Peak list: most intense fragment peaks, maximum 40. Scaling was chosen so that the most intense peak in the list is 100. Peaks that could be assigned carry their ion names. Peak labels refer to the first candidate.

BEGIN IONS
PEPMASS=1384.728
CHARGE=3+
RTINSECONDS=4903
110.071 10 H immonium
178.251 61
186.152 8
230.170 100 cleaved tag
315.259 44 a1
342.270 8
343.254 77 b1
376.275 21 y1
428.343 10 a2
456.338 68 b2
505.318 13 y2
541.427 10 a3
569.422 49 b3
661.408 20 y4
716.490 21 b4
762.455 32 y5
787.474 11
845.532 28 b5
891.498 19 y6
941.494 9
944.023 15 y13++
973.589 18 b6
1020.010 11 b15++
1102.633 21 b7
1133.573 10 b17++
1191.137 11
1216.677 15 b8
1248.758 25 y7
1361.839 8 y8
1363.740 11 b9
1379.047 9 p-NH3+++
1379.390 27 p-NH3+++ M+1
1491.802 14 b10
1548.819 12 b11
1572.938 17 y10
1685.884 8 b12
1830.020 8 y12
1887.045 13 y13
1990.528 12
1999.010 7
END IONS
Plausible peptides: {"[TMT6plex]-IIIFEQENFQGHSHELNGPC[Carbamidomethyl]PNLK[TMT6plex]ETGVEK[TMT6plex]": "near certain, 99%"}
Modified residues: a TMT 6/10/11-plex tag on the N-terminus, carbamidomethylation on C20, a TMT 6/10/11-plex tag on K24 and a TMT 6/10/11-plex tag on K30
Elemental formula: C176[13C]12H294N45[15N]3O55S
Calculated monoisotopic mass: 4151.1718 Da
Matched intensity: 86%
Bonds covered: 23 of 29
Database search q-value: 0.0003
Neutral mass: 4151.162 Da
Residues whose order the peaks leave open: S13-E15, L16-N17, P19-C20, P21-N22, G27-V28

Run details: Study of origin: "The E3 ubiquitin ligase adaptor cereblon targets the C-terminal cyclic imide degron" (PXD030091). Species in the dataset: Homo sapiens and Bos taurus. Recorded for this sample: material: eye lens; extract: tryptic peptides, high-pH reversed-phase fraction; fraction: 4. Digestion: trypsin. Fragmentation was carried out by HCD, with Orbitrap Fusion Lumos as the instrument.